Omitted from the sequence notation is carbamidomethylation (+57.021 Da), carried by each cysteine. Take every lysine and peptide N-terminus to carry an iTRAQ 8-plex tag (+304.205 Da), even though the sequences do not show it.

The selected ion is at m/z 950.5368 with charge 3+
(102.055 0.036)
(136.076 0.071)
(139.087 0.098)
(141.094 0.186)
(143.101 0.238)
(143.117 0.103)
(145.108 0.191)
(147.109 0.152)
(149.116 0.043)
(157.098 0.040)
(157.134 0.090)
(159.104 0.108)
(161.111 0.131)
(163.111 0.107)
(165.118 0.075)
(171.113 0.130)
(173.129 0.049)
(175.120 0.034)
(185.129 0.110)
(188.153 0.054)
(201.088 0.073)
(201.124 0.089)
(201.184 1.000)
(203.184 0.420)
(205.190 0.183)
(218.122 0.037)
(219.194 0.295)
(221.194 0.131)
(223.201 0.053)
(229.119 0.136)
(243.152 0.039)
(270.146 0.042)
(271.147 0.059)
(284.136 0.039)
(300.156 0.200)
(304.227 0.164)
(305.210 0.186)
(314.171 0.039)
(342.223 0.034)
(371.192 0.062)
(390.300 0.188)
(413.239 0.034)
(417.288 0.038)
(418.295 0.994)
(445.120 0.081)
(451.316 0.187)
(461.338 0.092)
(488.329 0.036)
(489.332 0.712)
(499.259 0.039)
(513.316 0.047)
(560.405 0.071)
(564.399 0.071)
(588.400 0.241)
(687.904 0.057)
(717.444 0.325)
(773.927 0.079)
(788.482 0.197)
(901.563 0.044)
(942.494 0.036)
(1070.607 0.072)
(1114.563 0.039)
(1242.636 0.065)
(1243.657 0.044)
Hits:
1. LAVEALSSLDGDLSGRYYALK (0.99)
Monoisotopic mass: 2848.5796 Da | Intensity explained: 43% | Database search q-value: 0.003 | Protein: Creatine kinase B-type (Ckb, P07335) | Precursor neutral mass: 2848.589 Da | Order not fixed by the main ion series: S7-D10, G11-D12, L13-A19
Annotation:
(102.055 0.036) immonium E
(136.076 0.071) immonium Y
(139.087 0.098) unassigned
(141.094 0.186) unassigned
(143.101 0.238) unassigned
(143.117 0.103) unassigned
(145.108 0.191) unassigned
(147.109 0.152) unassigned
(149.116 0.043) unassigned
(157.098 0.040) unassigned
(157.134 0.090) unassigned
(159.104 0.108) unassigned
(161.111 0.131) unassigned
(163.111 0.107) unassigned
(165.118 0.075) unassigned
(171.113 0.130) unassigned
(173.129 0.049) unassigned
(175.120 0.034) unassigned
(185.129 0.110) unassigned
(188.153 0.054) unassigned
(201.088 0.073) unassigned
(201.124 0.089) unassigned
(201.184 1.000) unassigned
(203.184 0.420) unassigned
(205.190 0.183) unassigned
(218.122 0.037) unassigned
(219.194 0.295) unassigned
(221.194 0.131) unassigned
(223.201 0.053) unassigned
(229.119 0.136) unassigned
(243.152 0.039) unassigned
(270.146 0.042) unassigned
(271.147 0.059) unassigned
(284.136 0.039) unassigned
(300.156 0.200) int. AVE
(304.227 0.164) unassigned
(305.210 0.186) tag ion
(314.171 0.039) int. EAL
(342.223 0.034) unassigned
(371.192 0.062) int. AVEA
(390.300 0.188) a1
(413.239 0.034) int. VEAL
(417.288 0.038) unassigned
(418.295 0.994) b1
(445.120 0.081) unassigned
(451.316 0.187) y1
(461.338 0.092) a2
(488.329 0.036) unassigned
(489.332 0.712) b2
(499.259 0.039) unassigned
(513.316 0.047) unassigned
(560.405 0.071) a3
(564.399 0.071) y2
(588.400 0.241) b3
(687.904 0.057) y9^2
(717.444 0.325) b4
(773.927 0.079) y11^2
(788.482 0.197) b5
(901.563 0.044) b6
(942.494 0.036) unassigned
(1070.607 0.072) unassigned
(1114.563 0.039) unassigned
(1242.636 0.065) unassigned
(1243.657 0.044) unassigned

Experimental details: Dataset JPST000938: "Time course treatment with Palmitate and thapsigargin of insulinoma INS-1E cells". The biological source of the sample is Rattus rattus. Recorded for this sample: material: INS-1E insulinoma cells; strain: INS-1E. Proteolytic enzyme: trypsin. Fragmentation: HCD; instrument: LTQ Orbitrap Velos.